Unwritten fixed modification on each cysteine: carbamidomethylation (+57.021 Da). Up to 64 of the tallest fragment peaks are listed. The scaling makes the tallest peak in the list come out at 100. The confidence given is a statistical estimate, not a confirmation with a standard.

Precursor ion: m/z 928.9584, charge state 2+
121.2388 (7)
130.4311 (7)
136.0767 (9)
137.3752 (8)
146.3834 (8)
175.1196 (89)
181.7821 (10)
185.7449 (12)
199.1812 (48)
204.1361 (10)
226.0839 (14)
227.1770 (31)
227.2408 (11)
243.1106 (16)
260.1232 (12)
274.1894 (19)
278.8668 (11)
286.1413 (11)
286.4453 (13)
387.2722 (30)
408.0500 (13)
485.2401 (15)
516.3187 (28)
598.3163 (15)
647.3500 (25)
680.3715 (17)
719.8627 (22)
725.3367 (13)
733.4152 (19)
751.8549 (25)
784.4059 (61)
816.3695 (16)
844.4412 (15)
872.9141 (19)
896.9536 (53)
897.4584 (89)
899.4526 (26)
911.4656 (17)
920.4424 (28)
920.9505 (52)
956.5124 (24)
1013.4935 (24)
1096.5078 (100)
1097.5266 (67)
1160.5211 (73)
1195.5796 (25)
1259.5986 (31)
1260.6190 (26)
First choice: ILENQVM(ox)DNHMELVR
Conf.: 0.98
Modified residues: oxidation on M7; Monoisotopic mass: 1855.8921 Da; Matched intensity: 55%; Neutral mass: 1855.902 Da
Ion assignments:
* 175.1196 = y1
* 199.1812 = a2
* 227.1770 = b2
* 274.1894 = y2
* 387.2722 = y3
* 485.2401 = int(LENQ)
* 516.3187 = y4
* 598.3163 = b5
* 647.3500 = y5
* 680.3715 = b6-NH3
* 784.4059 = y6
* 896.9536 = precursor-CH4SO++
* 897.4584 = precursor-CH4SO++ isotope
* 920.4424 = precursor-NH3++
* 920.9505 = precursor-NH3++ isotope
* 1013.4935 = y8
* 1160.5211 = y9
* 1259.5986 = y10

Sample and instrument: The origin of the sample is Homo sapiens. Spectra were acquired by HCD fragmentation.